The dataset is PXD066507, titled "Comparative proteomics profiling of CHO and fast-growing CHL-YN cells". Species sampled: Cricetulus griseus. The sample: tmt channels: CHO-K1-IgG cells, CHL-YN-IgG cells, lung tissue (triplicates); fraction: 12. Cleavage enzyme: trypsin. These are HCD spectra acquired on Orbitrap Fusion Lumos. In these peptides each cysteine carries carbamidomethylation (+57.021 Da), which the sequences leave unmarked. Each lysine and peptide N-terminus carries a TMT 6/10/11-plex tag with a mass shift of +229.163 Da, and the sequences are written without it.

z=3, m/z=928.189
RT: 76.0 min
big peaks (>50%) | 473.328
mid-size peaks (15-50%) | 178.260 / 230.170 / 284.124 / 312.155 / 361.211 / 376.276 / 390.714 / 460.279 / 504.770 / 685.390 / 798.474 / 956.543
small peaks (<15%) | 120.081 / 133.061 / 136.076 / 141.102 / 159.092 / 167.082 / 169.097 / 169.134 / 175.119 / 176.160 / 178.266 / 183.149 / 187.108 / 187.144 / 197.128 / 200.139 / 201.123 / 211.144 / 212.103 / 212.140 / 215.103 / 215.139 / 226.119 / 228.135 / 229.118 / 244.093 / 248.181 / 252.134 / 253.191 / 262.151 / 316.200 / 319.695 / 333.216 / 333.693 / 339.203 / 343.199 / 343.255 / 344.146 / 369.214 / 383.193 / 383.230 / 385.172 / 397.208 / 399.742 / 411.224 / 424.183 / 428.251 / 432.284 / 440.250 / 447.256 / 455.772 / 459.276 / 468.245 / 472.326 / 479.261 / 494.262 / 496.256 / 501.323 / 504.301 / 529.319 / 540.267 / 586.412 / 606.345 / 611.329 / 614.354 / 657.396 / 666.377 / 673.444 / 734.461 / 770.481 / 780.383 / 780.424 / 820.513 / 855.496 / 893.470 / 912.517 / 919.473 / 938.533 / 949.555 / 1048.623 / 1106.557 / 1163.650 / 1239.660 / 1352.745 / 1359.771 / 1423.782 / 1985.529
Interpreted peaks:
mz,ion
376.276,y1
473.328,y2
586.412,y3
673.444,y4
820.513,y5
949.555,y6
1048.623,y7
1163.650,y8
1359.771,y10
361.211,b1
460.279,b2
614.354,b4
685.390,b5
798.474,b6
855.496,b7
956.543,b8
1239.660,b11
1352.745,b12
1423.782,b13
938.533,b8-H2O
333.216,a1
432.284,a2
657.396,a5
770.481,a6
141.102,int(PA-CO)
169.097,int(PA)
169.134,int(VP-CO)
183.149,int(LP-CO)
187.108,int(VD-CO)
197.128,int(VP)
201.123,int(SL)
211.144,int(LP)
215.103,int(VD)
226.119,int(PGA)
229.118,int(DL)
284.124,int(PAD)
312.155,int(PVD)
339.203,int(PGAL)
343.199,int(ALGT)
344.146,int(DVE)
369.214,int(LGTP)
383.193,int(APVD)
385.172,int(TPAD)
397.208,int(PADL)
411.224,int(PVDV)
468.245,int(PADLA)
540.267,int(PVDVE)
120.081,imm. F
230.170,cleaved tag
Call: MVPGALGTPADLAPVDVEFSLPK (secure)
Formula: C122[13C]8H210N26[15N]2O36S | Calculated mass: 2781.5392 Da | Bonds covered: 18 of 22 | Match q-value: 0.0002 | Measured neutral mass: 2781.545 Da